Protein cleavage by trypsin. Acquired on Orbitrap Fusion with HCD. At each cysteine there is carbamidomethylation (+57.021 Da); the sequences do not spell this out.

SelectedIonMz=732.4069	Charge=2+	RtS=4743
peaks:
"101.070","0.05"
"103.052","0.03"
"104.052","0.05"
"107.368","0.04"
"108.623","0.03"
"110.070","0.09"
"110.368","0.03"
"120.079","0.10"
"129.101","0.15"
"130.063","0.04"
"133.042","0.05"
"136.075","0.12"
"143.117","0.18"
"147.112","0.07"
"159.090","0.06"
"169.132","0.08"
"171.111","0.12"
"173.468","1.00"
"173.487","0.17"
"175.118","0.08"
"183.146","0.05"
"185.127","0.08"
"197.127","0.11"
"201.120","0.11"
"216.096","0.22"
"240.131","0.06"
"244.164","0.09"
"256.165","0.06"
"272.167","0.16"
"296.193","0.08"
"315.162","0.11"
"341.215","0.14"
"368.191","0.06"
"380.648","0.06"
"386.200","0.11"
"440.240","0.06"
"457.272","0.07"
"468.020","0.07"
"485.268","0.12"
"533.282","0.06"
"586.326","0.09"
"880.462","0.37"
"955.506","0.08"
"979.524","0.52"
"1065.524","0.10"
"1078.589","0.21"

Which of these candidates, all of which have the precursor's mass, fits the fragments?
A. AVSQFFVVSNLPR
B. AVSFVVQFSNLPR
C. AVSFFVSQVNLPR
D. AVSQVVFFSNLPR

Chosen: D (AVSQVVFFSNLPR).

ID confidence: 0.99
Ion assignments: 101.070 = imm(Q), 120.079 = imm(F), 143.117 = a2, 171.111 = b2, 175.118 = y1, 240.131 = b3-H2O, 272.167 = y2, 315.162 = internal-VSQ, 368.191 = b4-H2O, 386.200 = b4, 457.272 = a5, 485.268 = b5, 586.326 = y5, 880.462 = y7, 979.524 = y8, 1078.589 = y9